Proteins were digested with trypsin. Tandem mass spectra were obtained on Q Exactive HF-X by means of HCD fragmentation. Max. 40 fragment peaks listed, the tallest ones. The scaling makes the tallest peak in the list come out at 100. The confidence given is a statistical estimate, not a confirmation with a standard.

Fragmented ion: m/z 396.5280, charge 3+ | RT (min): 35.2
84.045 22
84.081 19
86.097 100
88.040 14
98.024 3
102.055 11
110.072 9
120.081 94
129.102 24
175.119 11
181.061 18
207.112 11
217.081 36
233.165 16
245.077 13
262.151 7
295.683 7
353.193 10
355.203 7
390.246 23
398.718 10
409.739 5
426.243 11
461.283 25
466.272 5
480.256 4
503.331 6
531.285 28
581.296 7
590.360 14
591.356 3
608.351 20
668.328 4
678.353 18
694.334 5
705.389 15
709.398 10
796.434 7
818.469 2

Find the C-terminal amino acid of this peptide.
The residue is lysine (K).

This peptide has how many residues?
The peptide has 10 residues.

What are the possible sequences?
DEFSTFGTRK [high]

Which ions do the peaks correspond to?
y4 461.28 | y5 608.35 | y6 709.40 | y6²⁺ 355.20 | y7 796.43 | y7²⁺ 398.72 | b2 245.08 | y1-H2O 129.10 | a1 88.04 | a2 217.08 | imm. E-H2O 84.05 | imm. K-NH3 84.08 | imm. E 102.06 | imm. F 120.08
Likely also present: QELIDSISRK, charge 3, m/z 396.89; its peaks: y3 390.25 | y4 503.33 | y5 590.36 | y6 705.39 | y7 818.47